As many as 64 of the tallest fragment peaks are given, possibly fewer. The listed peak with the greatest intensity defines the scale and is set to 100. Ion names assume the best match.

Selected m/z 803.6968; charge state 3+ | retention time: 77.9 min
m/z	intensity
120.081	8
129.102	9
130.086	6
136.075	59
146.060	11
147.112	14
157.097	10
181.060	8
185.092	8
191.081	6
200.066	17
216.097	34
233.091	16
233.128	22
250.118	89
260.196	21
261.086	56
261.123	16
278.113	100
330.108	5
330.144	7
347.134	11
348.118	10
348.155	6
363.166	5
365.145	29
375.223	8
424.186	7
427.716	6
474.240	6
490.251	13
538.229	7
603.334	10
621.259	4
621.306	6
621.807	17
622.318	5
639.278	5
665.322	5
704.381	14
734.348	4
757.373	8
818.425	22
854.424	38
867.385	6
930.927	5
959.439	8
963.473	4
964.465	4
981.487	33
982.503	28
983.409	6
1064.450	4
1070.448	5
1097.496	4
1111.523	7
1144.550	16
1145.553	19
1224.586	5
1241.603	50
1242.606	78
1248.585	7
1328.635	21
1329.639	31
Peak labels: 854.424 y8; 216.097 b2; 120.081 Imm-F; 959.439 y17++; 757.373 y7; 1248.585 y11; 1111.523 y10; 474.240 y5; 427.716 y8++; 930.927 y16++; 363.166 b3; 1097.496 y19++
Assignment: SQFEGPWNSQHEQPPWGGGQR
Probability: 0.90
Could also be: n/a
Modifications: none
Molecular formula: C106H145N33O33
Calculated mass: 2408.0683 Da
Mass error: +0.1 ppm
Share of listed intensity explained: 12%
Cleavages seen: 9 of 20
Protein's organism: Homo sapiens

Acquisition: Species listed for the study: Homo sapiens and Mus musculus. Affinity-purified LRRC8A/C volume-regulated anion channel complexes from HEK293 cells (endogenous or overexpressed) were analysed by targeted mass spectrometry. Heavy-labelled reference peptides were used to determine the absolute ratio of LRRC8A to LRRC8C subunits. Digestion protease: trypsin. Analysis was carried out on Orbitrap Exploris 480.